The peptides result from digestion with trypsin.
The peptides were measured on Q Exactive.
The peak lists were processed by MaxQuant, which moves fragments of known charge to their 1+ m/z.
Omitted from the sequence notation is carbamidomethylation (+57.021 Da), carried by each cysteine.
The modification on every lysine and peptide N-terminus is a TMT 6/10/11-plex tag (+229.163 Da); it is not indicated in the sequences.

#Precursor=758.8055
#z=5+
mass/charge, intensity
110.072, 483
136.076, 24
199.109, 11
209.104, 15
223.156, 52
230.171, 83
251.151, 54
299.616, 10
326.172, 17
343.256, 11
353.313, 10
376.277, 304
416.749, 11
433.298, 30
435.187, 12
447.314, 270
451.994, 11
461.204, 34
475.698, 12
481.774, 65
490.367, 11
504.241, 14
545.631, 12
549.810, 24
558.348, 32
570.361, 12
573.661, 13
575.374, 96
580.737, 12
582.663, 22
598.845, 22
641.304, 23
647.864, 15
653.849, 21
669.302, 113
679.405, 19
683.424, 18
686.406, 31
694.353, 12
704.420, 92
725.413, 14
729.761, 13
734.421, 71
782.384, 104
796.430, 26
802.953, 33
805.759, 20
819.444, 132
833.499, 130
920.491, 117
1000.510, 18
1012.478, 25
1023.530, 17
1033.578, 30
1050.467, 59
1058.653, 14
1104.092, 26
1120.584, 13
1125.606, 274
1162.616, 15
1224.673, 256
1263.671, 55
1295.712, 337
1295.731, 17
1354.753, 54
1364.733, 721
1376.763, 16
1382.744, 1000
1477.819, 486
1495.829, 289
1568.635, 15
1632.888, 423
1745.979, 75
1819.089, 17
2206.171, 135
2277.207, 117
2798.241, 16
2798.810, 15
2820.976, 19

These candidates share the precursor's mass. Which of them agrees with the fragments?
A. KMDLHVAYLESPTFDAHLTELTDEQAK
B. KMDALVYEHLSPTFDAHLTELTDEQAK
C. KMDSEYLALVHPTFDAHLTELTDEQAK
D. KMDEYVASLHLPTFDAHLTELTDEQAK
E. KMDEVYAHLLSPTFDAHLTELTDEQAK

Select D (KMDEYVASLHLPTFDAHLTELTDEQAK). Matches among the b and y ions: 15 for A, 15 for B, 15 for C, 22 for D and 18 for E.

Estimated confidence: confident, 99%
Labelled peaks: 110.072: immonium H, 136.076: immonium Y, 199.109: int PT, 209.104: int AH, 223.156: int LH-CO, 230.171: tag ion, 251.151: int LH, 376.277: y1, 435.187: int TFDA, 447.314: y2, 461.204: int PTFD, 481.774: b4 2+, 558.348: y3-NH3, 575.374: y3, 582.663: b11 3+, 669.302: int PTFDAH, 686.406: y4-H2O, 704.420: y4, 819.444: y5, 833.499: b3, 920.491: y6, 1033.578: y7, 1125.606: b5, 1162.616: y8, 1224.673: b6, 1263.671: y9, 1295.712: b7, 1354.753: a8, 1364.733: b8-H2O, 1376.763: y10, 1382.744: b8, 1477.819: b9-H2O, 1495.829: b9, 1632.888: b10, 1745.979: b11, 2206.171: b15, 2277.207: b16